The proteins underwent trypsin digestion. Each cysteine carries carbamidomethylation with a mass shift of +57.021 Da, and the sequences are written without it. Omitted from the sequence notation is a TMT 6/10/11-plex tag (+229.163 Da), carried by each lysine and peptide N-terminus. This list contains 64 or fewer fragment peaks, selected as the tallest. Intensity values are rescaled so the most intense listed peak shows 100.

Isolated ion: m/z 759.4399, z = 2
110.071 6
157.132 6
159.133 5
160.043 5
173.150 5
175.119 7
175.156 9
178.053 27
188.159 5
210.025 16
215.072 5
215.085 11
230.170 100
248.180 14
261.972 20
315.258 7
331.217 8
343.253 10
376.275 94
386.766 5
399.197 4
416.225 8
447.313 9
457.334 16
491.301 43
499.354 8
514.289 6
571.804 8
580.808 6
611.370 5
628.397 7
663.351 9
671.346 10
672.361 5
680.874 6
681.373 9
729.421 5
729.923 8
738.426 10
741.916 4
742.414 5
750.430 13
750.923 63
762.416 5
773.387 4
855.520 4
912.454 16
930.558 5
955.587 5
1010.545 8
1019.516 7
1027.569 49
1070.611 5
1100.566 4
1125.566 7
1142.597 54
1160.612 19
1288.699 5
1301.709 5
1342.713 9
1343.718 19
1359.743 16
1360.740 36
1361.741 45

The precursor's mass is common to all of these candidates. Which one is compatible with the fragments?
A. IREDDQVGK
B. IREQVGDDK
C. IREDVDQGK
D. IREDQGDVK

The answer is IREQVGDDK, option B. b and y ions with a match: 7 for A, 13 for B, 7 for C and 7 for D.

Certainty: confident
Peak annotations:
cleaved tag	230.170
y1	376.275
p-17^2+	750.923
b8	1142.597
b7	1027.569
y2	491.301
p-18^2+	750.430
b1	343.253
y4	663.351
b8^2+	571.804
b7-17	1010.545
b2	499.354
b8-17	1125.566
b3	628.397
a1	315.258
y7	1019.516
b7^2+	514.289
y5	762.416
b3-17	611.370
b5	855.520